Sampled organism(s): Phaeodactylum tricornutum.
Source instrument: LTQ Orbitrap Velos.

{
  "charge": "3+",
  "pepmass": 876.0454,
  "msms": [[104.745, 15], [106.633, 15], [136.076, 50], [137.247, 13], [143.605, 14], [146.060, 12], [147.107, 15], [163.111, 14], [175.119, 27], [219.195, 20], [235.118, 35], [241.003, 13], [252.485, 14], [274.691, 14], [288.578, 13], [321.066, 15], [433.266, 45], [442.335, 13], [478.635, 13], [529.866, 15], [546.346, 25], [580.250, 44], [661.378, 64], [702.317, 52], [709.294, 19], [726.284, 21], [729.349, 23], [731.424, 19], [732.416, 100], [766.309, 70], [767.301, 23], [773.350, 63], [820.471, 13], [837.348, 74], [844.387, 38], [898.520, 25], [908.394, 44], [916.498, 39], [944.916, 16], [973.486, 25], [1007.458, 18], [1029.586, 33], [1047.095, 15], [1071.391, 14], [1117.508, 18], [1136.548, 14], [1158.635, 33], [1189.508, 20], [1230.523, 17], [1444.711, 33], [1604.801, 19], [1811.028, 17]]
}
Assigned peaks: y(1) +R (175.12), y(5) (580.25), y(6) +E (709.29), y(7) +G (766.31), y(8) +A (837.35), y(9) +A (908.39), b(1) +(+304.21)-Q (433.27), b(2) +L (546.35), b(3) +D (661.38), b(4) +A (732.42), b(6) +PS (916.50), b(7) +L (1029.59), b(8) +E (1158.64), y(7)-64 (702.32), y(8)-64 (773.35), y(9)-64 (844.39), y(10)-64 (1007.46), imm Y (136.08), y(7) isotope (767.30)
Leading candidate: (+304.21)-QLDAPSLEDS(+79.97)DYAAGEGSM(+15.99)NR
Probability: 0.95
Mods: an iTRAQ 8-plex tag on the N-terminus, phosphorylation on S10 and oxidation on M19
Elemental formula: C97[13C]7H165N29[15N]O45PS
Error: -2.5 ppm
Share of listed intensity explained: 60%
Precursor neutral mass: 2625.114 Da
Order taken from the database: P5-S6, D9-Y12, G17-N20